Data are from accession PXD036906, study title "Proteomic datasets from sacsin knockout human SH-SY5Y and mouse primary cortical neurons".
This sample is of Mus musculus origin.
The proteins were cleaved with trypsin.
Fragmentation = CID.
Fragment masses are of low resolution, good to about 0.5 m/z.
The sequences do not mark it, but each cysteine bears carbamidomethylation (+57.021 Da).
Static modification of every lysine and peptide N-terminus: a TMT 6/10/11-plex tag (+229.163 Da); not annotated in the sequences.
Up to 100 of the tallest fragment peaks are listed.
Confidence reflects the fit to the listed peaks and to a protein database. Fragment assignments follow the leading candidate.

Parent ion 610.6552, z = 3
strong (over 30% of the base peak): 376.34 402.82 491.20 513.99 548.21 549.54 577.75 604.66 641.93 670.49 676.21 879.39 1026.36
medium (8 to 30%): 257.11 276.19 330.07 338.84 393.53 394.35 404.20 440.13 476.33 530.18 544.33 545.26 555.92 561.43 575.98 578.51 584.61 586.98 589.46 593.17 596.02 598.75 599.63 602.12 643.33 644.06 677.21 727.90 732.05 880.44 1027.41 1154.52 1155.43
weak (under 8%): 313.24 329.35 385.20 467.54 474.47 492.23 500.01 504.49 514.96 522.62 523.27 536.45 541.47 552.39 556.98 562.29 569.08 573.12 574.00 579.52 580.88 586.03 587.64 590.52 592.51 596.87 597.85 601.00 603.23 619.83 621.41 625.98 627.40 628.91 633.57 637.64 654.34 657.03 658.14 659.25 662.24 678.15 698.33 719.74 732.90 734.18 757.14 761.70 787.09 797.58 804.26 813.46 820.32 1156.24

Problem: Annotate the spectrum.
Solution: 376.34: y1+, 491.20: y2+, 548.21: y3+, 676.21: y4+, 338.84: y4++, 804.26: y5+, 402.82: y5++, 476.33: y6++, 549.54: y7++, 879.39: b5+, 440.13: b5++, 1026.36: b6+, 513.99: b6++, 1154.52: b7+, 577.75: b7++, 641.93: b8++, 670.49: b9++, 727.90: b10++, 530.18: y3-H2O+, 659.25: y4-NH3+, 604.66: p-H2O+++, 492.23: y2+ isotope, 677.21: y4+ isotope, 880.44: b5+ isotope, 1027.41: b6+ isotope, 1155.43: b7+ isotope

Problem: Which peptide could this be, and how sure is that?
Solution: IMEEFFQQGDK
Confidence: 99%

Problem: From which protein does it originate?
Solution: Phosphodiesterase (Pde4b, B1AWC9), residues 582 to 592.

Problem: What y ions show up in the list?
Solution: y1, y2, y3, y4, y5, y6 and y7.

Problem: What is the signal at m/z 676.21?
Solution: The annotation at m/z 676.21 is y4+, which stands for the last 4 residues (QGDK), charge 1+.